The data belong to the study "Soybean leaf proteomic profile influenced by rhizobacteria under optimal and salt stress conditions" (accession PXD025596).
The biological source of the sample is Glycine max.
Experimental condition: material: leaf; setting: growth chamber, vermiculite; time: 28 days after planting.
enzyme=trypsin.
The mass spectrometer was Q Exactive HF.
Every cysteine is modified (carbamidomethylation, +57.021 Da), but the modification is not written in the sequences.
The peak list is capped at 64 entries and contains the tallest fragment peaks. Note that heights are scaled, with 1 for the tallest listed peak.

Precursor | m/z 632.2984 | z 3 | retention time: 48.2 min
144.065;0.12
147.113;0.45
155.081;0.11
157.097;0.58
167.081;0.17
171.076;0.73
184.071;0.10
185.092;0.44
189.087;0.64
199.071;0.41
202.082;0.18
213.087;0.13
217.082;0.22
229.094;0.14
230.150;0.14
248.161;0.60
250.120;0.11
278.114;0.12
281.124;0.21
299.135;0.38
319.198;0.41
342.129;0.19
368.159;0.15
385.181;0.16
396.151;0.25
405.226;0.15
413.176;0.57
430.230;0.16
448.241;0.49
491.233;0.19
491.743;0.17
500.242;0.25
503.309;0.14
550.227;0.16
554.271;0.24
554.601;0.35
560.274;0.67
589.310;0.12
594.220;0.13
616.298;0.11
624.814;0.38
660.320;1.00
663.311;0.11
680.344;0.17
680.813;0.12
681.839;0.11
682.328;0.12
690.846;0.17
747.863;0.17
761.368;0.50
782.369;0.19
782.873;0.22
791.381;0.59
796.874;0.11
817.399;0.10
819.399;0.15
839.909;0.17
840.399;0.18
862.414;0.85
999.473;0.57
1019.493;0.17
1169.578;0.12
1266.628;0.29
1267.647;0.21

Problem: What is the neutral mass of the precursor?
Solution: Multiplying (m/z − 1.00728) by 3 gives a neutral mass of 1893.873 Da.

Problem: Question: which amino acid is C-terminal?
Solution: Lysine [K].

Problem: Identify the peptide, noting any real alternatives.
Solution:
1. ESPSNNPGLHTTPDEATK: 0.99

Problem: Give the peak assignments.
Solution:
y(1) +K: 147.113
y(2) +T: 248.161
y(3) +A: 319.198
y(4) +E: 448.241
y(6) +PD: 660.320
y(7) +T: 761.368
y(8) +T: 862.414
y(9) +H: 999.473
y(9)(2+): 500.242
y(11) +GL: 1169.578
y(12) +P: 1266.628
y(13)(2+) +N: 690.846
y(14)(2+) +N: 747.863
y(15)(2+) +S: 791.381
y(16)(2+) +P: 839.909
y(16)(3+): 560.274
b(2) +ES: 217.082
y(2)-18: 230.150
y(4)-18: 430.230
y(9)-18(2+): 491.233
y(12)-18(2+): 624.814
y(13)-18(2+): 681.839
y(13)-17(2+): 682.328
y(15)-18(2+): 782.369
y(15)-17(2+): 782.873
b(2)-18: 199.071
a(2): 189.087
int. PG: 155.081
int. SP-28: 157.097
int. SP-18: 167.081
int. SN-18: 184.071
int. SP: 185.092
int. SN: 202.082
int. PD: 213.087
int. NN: 229.094
int. PSN-18: 281.124
int. PSN: 299.135
int. PDE: 342.129
int. PGLH: 405.226
int. PSNN: 413.176